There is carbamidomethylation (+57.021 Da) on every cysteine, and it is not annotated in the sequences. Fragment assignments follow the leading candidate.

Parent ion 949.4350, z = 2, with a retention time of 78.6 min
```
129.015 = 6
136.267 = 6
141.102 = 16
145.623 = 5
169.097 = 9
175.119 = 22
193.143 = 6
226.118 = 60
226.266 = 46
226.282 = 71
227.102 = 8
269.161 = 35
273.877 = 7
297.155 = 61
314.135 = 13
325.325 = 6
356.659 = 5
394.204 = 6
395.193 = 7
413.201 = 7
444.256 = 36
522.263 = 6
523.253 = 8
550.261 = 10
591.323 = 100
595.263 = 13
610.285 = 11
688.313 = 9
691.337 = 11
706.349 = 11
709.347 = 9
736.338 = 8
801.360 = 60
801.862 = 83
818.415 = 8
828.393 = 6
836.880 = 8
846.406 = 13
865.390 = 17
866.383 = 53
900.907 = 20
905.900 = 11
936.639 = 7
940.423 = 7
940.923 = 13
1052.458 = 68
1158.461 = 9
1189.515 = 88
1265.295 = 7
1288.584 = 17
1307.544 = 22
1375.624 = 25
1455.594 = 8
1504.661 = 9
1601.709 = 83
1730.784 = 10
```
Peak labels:
y1 +R 175.12
y4 +PAT 444.26
y5 +F 591.32
y6 +D 706.35
y7 +C 866.38
y8 +W 1052.46
y9 +H 1189.52
y9 2+ 595.26
y10 +V 1288.58
y11 +S 1375.62
y11 2+ 688.31
y12 +E 1504.66
y13 +P 1601.71
y13 2+ 801.36
y14 2+ +A 836.88
y15 2+ +G 865.39
y16 2+ +A 900.91
b2 +PA 169.10
b3 +G 226.12
b4 +A 297.16
b5 +P 394.20
b6 +E 523.25
b7 +S 610.29
b8 +V 709.35
b9 +H 846.41
b12 +WCD 1307.54
b8-H2O 691.34
b9-H2O 828.39
a2 141.10
a4 269.16
a9 818.42
precursor-H2O 2+ 940.42
precursor-NH3 2+ 940.92
internal-PE 227.10
internal-PES 314.14
internal-PESV 413.20
internal-PESVH 550.26
internal-PESVHW 736.34
y13 2+ 13C 801.86
Assignment: PAGAPESVHWCDFPATR
Confidence in the match: confident
Also possible: none in contention
PTMs: only the fixed ones | Molecular formula: C84H120N24O25S | Monoisotopic mass: 1896.8577 Da | Intensity explained: 83% | Backbone bonds with an ion: 14 of 16 | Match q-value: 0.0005 | Protein's organism: Chlamydomonas reinhardtii | Precursor neutral mass: 1896.855 Da | Order not shown by the fragments: P14-T16

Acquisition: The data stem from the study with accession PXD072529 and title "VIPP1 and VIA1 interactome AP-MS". The study covers Synechocystis sp. PCC 6803 and Chlamydomonas reinhardtii. Conditions of this sample: extract: co-immunoprecipitation eluate, in-gel trypsin digest. The sample was digested using trypsin. Dissociation method: HCD.